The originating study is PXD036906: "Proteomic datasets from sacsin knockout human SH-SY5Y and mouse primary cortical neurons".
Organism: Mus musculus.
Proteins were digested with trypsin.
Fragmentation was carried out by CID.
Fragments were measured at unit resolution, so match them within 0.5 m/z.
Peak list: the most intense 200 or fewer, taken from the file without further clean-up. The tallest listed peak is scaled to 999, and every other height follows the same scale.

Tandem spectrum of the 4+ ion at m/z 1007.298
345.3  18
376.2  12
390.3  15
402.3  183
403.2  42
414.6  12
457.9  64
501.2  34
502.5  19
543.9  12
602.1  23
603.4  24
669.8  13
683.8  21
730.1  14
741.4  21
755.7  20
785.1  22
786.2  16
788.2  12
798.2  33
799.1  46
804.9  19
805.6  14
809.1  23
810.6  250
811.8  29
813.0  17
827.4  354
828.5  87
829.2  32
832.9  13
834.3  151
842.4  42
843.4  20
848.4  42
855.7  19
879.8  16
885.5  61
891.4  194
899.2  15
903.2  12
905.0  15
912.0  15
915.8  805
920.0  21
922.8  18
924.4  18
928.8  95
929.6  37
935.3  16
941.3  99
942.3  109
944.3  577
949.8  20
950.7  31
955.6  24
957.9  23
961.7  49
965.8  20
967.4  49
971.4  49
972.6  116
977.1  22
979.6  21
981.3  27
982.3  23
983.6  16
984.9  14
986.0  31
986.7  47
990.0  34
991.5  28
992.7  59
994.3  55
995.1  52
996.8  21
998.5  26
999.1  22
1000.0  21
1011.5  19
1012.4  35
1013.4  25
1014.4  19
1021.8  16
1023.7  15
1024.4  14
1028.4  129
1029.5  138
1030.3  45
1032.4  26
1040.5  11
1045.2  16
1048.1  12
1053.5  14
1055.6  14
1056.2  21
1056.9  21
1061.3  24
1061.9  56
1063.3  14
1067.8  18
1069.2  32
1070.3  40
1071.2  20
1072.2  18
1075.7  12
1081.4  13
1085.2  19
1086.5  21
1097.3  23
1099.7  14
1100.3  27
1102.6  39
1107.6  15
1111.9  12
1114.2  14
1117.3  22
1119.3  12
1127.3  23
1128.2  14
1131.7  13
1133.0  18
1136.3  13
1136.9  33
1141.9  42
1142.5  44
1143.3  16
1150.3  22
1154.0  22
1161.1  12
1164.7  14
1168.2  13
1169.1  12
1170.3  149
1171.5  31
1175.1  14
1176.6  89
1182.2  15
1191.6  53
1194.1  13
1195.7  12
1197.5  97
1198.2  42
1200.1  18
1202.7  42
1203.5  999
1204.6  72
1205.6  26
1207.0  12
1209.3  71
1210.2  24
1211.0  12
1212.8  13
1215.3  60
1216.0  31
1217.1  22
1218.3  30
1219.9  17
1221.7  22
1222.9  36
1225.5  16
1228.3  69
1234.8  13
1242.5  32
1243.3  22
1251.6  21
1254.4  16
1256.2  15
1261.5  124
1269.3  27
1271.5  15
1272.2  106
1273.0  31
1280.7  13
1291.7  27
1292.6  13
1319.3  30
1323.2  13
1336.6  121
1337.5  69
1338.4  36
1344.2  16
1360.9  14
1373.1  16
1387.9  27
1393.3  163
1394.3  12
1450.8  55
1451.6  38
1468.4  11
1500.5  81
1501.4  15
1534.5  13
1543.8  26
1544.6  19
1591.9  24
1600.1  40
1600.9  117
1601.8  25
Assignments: 402.3 -> y4, 501.2 -> y5, 602.1 -> y6, 827.4 -> y8, 941.3 -> y9, 1028.4 -> y10, 1242.5 -> y12, 834.3 -> b11++, 915.8 -> b12++, 944.3 -> b13++, 1272.2 -> b19++, 1336.6 -> b20++, 1393.3 -> b21++, 403.2 -> y4 isotope, 828.5 -> y8 isotope, 1243.3 -> y12 isotope
Proposed sequence: [+229.1629]-LITK[+229.1629]PQNLNDAYGPPSNFLEIDVSNPQTVGVGR[+14.0157] (prob. 0.85); or something unlisted (prob. 0.15)
Calculated mass: 4025.1628 Da | Bond coverage: 12 of 32 | From protein: Sorting nexin-3 (Snx3, O70492) | Stretches of unproven order: L1-A11, P14-L19, D22-V23, P26-Q27, G30-R33